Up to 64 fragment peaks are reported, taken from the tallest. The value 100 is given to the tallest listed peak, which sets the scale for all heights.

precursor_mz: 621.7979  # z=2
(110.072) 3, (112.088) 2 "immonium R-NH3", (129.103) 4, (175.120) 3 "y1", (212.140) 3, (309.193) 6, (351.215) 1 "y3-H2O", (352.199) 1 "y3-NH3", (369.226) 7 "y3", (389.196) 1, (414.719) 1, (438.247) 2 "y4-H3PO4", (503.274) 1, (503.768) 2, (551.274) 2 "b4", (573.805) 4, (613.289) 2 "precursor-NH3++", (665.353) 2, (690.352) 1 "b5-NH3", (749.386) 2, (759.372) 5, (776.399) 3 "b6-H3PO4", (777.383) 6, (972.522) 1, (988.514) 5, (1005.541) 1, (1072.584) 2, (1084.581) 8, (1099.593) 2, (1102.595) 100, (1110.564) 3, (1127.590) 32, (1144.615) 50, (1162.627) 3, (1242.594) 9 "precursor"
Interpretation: (pyro)-QPWRRS(ph)PPR
Confidence in the match: fairly confident
Modifications: cyclisation to pyroglutamate on the N-terminus and phosphorylation on S6
Chemical formula: C52H80N19O15P
Precursor error: -0.5 ppm
Explained intensity: 12%
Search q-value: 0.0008
Measured neutral mass: 1241.581 Da

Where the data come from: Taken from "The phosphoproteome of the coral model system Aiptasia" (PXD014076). Taxonomy: Exaiptasia diaphana. Phosphoproteomics of the sea anemone Aiptasia comparing aposymbiotic (symbiont-free) and symbiotic anemones. Sample details: material: whole anemones; extract: TiO2 phosphopeptide enrichment after high pH fractionation. The peptides result from digestion with trypsin. Where isotope peaks gave a fragment's charge, it was converted to its singly charged m/z.